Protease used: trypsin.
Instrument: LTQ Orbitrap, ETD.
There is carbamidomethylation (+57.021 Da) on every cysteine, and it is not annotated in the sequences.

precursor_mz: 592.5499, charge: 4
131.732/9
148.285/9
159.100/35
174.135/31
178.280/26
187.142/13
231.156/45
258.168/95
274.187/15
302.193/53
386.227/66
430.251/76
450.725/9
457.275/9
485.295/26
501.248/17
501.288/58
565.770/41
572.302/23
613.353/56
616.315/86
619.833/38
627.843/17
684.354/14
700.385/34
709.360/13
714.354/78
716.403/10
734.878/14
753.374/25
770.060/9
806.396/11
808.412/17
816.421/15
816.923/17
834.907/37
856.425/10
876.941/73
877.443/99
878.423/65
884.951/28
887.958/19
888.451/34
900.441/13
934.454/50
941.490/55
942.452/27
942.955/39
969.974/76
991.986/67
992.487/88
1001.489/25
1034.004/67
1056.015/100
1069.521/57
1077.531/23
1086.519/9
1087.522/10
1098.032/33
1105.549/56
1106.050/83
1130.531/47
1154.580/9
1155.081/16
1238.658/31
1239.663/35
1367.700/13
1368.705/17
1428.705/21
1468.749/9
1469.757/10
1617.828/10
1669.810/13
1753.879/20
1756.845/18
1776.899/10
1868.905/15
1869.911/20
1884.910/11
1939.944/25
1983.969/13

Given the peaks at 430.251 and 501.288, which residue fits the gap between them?
A gap of 71.037 fits alanine (A), residue mass 71.037.

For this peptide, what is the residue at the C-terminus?
Arginine, R.

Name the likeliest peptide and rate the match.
{"RGAQADHFTESPLSPGSQVQVR": "99%"}

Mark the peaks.
274.187 -> y2, 716.403 -> y6, 159.100 -> z1, 258.168 -> z2, 386.227 -> z3, 485.295 -> z4, 613.353 -> z5, 700.385 -> z6, 941.490 -> z9, 1238.658 -> z12, 619.833 -> z12 2+, 1367.700 -> z13, 684.354 -> z13 2+, 1468.749 -> z14, 734.878 -> z14 2+, 808.412 -> z15 2+, 876.941 -> z16 2+, 934.454 -> z17 2+, 969.974 -> z18 2+, 1034.004 -> z19 2+, 1069.521 -> z20 2+, 1098.032 -> z21 2+, 174.135 -> c1, 231.156 -> c2, 302.193 -> c3, 430.251 -> c4, 501.288 -> c5, 616.315 -> c6, 753.374 -> c7, 900.441 -> c8, 450.725 -> c8 2+, 1001.489 -> c9, 501.248 -> c9 2+, 1130.531 -> c10, 565.770 -> c10 2+, 714.354 -> c13 2+, 806.396 -> c15 2+, 834.907 -> c16 2+, 878.423 -> c17 2+, 942.452 -> c18 2+, 991.986 -> c19 2+, 1056.015 -> c20 2+, 1105.549 -> c21 2+, 1239.663 -> z12+H, 1368.705 -> z13+H, 1469.757 -> z14+H, 1753.879 -> z16+H, 1868.905 -> z17+H, 1939.944 -> z18+H, 877.443 -> z16 2+ 13C, 942.955 -> c18 2+ 13C, 992.487 -> c19 2+ 13C, 1106.050 -> c21 2+ 13C, 1869.911 -> z17+H 13C

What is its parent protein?
Alanyl-tRNA editing protein Aarsd1 (Aarsd1, Q3THG9), residues 75 to 96; number of other genes with the same peptide: 1.

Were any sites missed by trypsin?
Missed cleavage count: 1; located after R1.